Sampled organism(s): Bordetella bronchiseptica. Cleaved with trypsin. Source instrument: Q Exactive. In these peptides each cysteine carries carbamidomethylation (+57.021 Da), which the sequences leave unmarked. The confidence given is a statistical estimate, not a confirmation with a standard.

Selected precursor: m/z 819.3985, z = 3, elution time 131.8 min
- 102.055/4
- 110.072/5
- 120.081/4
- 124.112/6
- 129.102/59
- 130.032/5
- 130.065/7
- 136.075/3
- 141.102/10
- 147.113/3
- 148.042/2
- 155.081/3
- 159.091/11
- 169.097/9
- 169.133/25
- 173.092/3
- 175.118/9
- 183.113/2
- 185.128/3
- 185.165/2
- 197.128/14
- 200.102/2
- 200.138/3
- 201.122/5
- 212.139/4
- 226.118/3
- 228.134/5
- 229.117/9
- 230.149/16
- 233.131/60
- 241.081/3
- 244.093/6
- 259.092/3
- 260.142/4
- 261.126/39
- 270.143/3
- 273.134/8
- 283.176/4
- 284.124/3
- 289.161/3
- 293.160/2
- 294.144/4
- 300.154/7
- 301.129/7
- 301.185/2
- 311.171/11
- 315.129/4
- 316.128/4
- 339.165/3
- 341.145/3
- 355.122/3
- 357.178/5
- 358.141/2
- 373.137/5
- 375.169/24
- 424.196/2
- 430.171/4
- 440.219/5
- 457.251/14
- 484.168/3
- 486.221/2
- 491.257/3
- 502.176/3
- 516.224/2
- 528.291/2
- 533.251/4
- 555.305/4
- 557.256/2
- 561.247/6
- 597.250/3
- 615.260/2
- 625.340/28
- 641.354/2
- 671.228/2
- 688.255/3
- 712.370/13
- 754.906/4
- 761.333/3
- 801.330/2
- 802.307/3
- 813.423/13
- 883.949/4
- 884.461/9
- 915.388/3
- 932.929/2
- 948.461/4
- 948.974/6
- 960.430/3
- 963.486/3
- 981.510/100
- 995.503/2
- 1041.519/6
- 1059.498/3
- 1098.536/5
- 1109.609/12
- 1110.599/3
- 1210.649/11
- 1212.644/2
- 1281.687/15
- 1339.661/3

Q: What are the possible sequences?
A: M[+15.9949]LNWEEENIATKPATSPAPAGGR
Assignment confidence: confident, 99%
Close rivals: n/a

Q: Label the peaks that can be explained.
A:
E immonium 102.06
internal PA-CO 141.10
internal AT-H2O 155.08
W immonium 159.09
internal PA 169.10
internal AT 173.09
y1 175.12
internal IA 185.13
b2-CH4SO 197.13
internal LN-CO 200.14
internal TK-H2O 212.14
internal PAG 226.12
internal LN 228.13
internal TK 230.15
a2 233.13
internal EE-H2O 241.08
internal EN 244.09
internal EE 259.09
b2 261.13
internal PAT 270.14
internal NW-CO 273.13
internal ATK-H2O 283.18
y3 289.16
internal NW 301.13
internal ATK 301.19
b3-CH4SO 311.17
internal WE 316.13
internal ENI-H2O 339.17
internal EEN-H2O 355.12
internal ENI 357.18
b3-NH3 358.14
internal EEN 373.14
b3 375.17
internal NWE 430.17
y5-NH3 440.22
y5 457.25
internal EENI 486.22
y11(2+) 491.26
internal EEEN 502.18
y6 528.29
a4 533.25
y12(2+) 555.31
b4 561.25
y7 625.34
y14(2+) 641.35
y8 712.37
y16(2+) 754.91
b6-H2O 801.33
b6-NH3 802.31
y9 813.42
y18(2+) 883.95
y10 884.46
y19(2+) 948.46
y11-H2O 963.49
y11 981.51
y20(2+) 1041.52
y21(2+) 1098.54
y12 1109.61
y13 1210.65
y14 1281.69